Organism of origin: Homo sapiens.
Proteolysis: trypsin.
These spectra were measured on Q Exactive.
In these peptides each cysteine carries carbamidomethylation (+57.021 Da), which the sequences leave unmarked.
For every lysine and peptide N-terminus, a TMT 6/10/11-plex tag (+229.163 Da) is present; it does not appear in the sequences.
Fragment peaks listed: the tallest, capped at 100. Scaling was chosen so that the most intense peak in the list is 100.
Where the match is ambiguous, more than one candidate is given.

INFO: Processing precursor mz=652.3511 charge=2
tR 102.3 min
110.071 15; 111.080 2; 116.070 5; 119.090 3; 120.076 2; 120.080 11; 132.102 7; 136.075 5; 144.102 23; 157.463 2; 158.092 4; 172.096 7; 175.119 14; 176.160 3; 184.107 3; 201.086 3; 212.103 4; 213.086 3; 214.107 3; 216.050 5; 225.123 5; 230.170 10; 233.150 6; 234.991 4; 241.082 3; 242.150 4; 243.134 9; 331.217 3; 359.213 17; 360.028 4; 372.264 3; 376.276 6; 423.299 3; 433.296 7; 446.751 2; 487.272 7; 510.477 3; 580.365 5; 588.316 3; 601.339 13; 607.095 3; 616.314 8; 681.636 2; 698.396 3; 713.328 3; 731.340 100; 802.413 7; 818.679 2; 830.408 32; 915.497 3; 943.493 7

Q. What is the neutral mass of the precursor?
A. A neutral mass of 1302.688 Da follows from (m/z − 1.00728) × 2.

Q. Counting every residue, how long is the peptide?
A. Residue count: 9.

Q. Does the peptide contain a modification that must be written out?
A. None to report.

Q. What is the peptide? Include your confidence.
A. EQEDVLQTL
Confidence: 0.99

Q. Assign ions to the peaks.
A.
132.102 → y(1)
230.170 → cleaved tag
233.150 → y(2)
242.150 → internal-LQ
331.217 → a(1)
359.213 → b(1)
487.272 → b(2)
588.316 → a(3)
616.314 → b(3)
713.328 → b(4)-H2O
731.340 → b(4)
802.413 → a(5)
830.408 → b(5)
915.497 → a(6)
943.493 → b(6)

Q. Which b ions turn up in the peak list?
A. b1, b2, b3, b4, b5 and b6.